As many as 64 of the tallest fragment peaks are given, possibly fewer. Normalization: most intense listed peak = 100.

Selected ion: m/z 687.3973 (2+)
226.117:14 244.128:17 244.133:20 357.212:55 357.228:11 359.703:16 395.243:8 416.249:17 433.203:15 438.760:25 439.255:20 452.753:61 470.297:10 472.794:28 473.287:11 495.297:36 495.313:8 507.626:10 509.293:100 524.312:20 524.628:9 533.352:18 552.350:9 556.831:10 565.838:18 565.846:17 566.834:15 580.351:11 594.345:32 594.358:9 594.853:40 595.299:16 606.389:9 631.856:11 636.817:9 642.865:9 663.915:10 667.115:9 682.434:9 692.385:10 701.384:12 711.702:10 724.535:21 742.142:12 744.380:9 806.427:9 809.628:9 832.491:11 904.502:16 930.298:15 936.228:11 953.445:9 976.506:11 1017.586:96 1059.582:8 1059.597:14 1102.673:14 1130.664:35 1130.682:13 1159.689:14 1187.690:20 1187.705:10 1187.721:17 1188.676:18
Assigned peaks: 226.117 is y3-H2O, 244.128 is y3, 357.212 is y4, 452.753 is b8²⁺, 470.297 is y5, 509.293 is b9²⁺, 556.831 is b10-H2O²⁺, 565.838 is b10²⁺, 594.345 is b11²⁺, 642.865 is b12²⁺, 904.502 is b8, 1017.586 is b9, 1059.597 is y10, 1102.673 is a10, 1130.664 is b10, 1159.689 is a11, 1187.690 is b11
Suggested sequence: SVKGYRNVIIGPA
Confidence in the match: firm, 99%
Modified residues: none | Monoisotopic mass: 1372.7827 Da | Error: -1.9 ppm | Intensity explained: 45% | Protein: Protein-glutamine gamma-glutamyltransferase 2 (Tgm2, P21981) | Species: Mus musculus | Measured neutral mass: 1372.780 Da | Residues whose order the peaks leave open: S1-K3, G4-V8

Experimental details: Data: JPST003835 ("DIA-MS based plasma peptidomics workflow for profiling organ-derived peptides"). Derived from Mus musculus. Experimental condition: material: kidney; extract: endogenous peptide extract. Which protease was used? None; the peptides were measured undigested. Acquisition was done on timsTOF HT.